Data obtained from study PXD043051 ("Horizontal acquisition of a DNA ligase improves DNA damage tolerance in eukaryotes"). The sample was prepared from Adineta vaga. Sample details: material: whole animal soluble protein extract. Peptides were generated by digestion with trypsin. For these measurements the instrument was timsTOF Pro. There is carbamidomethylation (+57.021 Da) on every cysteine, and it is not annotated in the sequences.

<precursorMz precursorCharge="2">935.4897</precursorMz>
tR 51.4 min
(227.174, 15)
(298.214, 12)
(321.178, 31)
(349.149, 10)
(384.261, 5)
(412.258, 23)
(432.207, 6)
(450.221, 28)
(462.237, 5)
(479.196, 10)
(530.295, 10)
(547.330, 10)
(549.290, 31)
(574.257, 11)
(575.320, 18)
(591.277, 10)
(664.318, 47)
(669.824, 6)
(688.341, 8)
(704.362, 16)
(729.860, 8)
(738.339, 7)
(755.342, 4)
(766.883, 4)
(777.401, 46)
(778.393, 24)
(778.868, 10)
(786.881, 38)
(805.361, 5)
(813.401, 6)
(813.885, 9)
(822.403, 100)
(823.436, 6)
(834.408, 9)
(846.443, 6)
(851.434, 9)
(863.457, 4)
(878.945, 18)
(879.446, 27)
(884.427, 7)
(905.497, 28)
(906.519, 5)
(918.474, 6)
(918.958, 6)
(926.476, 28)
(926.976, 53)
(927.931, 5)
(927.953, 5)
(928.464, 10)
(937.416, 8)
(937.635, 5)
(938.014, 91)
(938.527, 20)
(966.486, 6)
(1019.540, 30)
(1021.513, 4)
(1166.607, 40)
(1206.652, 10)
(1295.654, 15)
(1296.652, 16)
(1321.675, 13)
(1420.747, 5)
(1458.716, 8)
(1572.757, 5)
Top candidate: LIANYEFNKLDVESSK
Confidence: 0.99
Alternative assignments: none
Mods: none
Formula: C84H132N20O28
Calculated monoisotopic mass: 1868.9520 Da
Explained intensity: 72%
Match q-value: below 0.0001
Precursor neutral mass: 1868.965 Da
Fragment matches: 321.178 is y3; 450.221 is y4; 549.290 is y5; 664.318 is y6; 777.401 is y7; 905.497 is y8; 1019.540 is y9; 1166.607 is y10; 1295.654 is y11; 1458.716 is y12; 729.860 is y12^2; 1572.757 is y13; 786.881 is y13^2; 822.403 is y14^2; 878.945 is y15^2; 227.174 is b2; 298.214 is b3; 412.258 is b4; 575.320 is b5; 704.362 is b6; 851.434 is b7; 1206.652 is b10; 1321.675 is b11; 1420.747 is b12; 432.207 is y4-H2O; 813.401 is y14-H2O^2; 813.885 is y14-NH3^2; 834.408 is b7-NH3; 766.883 is b13-NH3^2; 384.261 is a4; 823.436 is a7; 926.476 is parent-H2O^2; 926.976 is parent-NH3^2; 349.149 is internal-ANY; 462.237 is internal-IANY; 879.446 is y15^2 isotope; 1296.652 is y11 isotope